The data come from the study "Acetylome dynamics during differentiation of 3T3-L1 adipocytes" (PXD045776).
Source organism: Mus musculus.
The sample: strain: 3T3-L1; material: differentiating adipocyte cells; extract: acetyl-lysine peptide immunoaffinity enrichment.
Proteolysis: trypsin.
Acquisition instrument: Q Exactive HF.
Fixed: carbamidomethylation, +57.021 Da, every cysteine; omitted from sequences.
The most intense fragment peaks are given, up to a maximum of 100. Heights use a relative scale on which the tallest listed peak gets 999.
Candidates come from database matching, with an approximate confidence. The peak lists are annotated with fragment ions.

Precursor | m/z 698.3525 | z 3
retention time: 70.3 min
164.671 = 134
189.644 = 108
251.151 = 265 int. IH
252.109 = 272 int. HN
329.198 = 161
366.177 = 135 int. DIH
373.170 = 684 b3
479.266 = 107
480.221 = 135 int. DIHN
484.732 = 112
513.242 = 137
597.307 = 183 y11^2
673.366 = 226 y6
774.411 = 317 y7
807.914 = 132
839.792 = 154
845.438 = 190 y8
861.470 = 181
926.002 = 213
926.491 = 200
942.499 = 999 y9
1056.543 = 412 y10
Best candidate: SDK[+42.0106]WIDIHNPATNEVVGR
Probability correct: 0.90
Chemical formula: C91H141N27O30
Mass error: +0.9 ppm
Intensity explained: 70%
Bond coverage: 7 of 17
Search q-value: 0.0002
Protein match: Methylmalonate-semialdehyde/malonate-semialdehyde dehydrogenase [acylating], mitochondrial (Aldh6a1, Q9EQ20)
Residues: 53-70
Organism: Mus musculus
Precursor neutral mass: 2092.036 Da
Order taken from the database: S1-K3, W4-I7, N13-R18